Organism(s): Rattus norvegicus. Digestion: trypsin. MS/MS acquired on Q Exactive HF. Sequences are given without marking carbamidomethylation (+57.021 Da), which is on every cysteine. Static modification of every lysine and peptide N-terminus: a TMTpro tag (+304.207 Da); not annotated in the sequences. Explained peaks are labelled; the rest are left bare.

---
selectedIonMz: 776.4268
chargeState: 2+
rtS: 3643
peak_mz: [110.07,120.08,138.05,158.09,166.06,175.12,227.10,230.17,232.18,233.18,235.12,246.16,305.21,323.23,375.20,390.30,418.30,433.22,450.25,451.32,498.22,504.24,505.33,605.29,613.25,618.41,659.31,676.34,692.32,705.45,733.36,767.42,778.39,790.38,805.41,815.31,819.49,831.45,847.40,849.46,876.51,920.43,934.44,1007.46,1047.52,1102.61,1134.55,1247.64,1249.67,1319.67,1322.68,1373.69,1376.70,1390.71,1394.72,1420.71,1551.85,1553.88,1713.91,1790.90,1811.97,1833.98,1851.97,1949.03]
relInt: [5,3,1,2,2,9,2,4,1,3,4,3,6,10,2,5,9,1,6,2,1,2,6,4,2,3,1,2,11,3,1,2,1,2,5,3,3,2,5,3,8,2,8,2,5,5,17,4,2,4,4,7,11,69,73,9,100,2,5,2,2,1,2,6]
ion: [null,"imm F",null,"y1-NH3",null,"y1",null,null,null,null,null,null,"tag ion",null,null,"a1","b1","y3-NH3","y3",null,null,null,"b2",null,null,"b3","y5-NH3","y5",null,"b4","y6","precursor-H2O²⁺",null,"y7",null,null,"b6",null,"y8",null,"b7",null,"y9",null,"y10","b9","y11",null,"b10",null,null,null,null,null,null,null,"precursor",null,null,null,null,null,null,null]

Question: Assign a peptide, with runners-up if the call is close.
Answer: LSLSGGGPEFQR (99%)

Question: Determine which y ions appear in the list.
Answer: y1, y3, y5, y6, y7, y8, y9, y10 and y11.

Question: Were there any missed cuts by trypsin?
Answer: The peptide contains none.